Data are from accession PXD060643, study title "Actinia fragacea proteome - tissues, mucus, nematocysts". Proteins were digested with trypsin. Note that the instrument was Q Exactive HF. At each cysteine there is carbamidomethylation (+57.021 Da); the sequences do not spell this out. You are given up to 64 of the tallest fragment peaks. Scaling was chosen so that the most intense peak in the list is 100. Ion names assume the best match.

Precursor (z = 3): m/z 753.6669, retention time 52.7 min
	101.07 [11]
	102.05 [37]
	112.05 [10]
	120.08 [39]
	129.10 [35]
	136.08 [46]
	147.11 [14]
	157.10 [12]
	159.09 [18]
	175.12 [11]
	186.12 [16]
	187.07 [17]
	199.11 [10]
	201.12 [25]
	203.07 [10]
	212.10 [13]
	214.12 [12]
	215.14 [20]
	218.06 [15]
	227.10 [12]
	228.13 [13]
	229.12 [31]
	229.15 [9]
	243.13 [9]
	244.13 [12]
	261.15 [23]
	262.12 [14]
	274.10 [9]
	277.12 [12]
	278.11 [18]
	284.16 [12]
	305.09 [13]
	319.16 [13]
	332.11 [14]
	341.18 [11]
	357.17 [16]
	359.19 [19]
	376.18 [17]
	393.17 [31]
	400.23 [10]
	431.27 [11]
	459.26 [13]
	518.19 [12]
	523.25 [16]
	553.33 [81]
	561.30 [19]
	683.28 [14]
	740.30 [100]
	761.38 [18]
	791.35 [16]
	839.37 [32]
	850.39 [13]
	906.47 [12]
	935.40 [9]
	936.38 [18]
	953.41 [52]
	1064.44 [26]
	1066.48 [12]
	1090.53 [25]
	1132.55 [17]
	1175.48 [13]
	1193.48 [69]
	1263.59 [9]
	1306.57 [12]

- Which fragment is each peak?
  E immonium (102.05); F immonium (120.08); y1-H2O (129.10); y1 (147.11); int. VG (157.10); int. NV-CO (186.12); int. GE (187.07); int. LD-CO (201.12); int. DS (203.07); int. NV (214.12); int. EI-CO (215.14); int. GC (218.06); b2-NH3 (227.10); int. IN (228.13); int. LD (229.12); int. EI (243.13); b2 (244.13); y2 (261.15); int. SGE (274.10); int. EIN (357.17); y3 (376.18); y4 (523.25); b5 (561.30); y5 (683.28); y6 (740.30); b7 (791.35); y7 (839.37); b9 (935.40); y8-NH3 (936.38); y8 (953.41); b10 (1064.44); y9 (1066.48); b11-H2O (1175.48); b11 (1193.48); b12 (1306.57)

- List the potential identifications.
  KDFGLDDSGEEINVGCFDNK [near certain]

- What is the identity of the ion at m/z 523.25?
  That's y4 at m/z 523.25, in other words the last 4 residues (FDNK), charge 1+.